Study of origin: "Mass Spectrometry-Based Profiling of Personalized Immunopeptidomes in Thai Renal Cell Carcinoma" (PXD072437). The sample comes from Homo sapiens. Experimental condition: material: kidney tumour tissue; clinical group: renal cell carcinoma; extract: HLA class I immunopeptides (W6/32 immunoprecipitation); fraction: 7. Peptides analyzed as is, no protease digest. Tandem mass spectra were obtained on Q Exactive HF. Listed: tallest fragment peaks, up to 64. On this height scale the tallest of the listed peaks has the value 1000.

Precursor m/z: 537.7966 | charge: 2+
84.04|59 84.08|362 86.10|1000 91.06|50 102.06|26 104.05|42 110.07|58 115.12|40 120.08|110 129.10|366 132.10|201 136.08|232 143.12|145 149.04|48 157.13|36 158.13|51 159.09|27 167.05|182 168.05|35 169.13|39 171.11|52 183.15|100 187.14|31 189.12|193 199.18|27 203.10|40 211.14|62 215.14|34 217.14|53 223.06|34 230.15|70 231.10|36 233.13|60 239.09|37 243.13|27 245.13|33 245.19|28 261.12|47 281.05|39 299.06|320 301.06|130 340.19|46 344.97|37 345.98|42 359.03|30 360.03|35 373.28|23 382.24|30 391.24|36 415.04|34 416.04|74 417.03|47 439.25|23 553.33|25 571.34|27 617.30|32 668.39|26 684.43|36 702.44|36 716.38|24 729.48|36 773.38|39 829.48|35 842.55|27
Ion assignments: 132.10 -> y1 +L | 189.12 -> y2 +G | 617.30 -> b5 | 773.38 -> b7 +VG | 171.11 -> y2-H2O | 668.39 -> y7-H2O | 230.15 -> a2 | 84.04 -> imm(E-H2O) | 84.08 -> imm(K-NH3) | 86.10 -> imm(L/I) | 102.06 -> imm(E) | 104.05 -> imm(M)
Possible identities: {"KEMDLVGLGL": "very strong, 99%"}
Calculated monoisotopic mass: 1073.5791 Da
Share of listed intensity explained: 39%
Organism: Homo sapiens
Precursor neutral mass: 1073.579 Da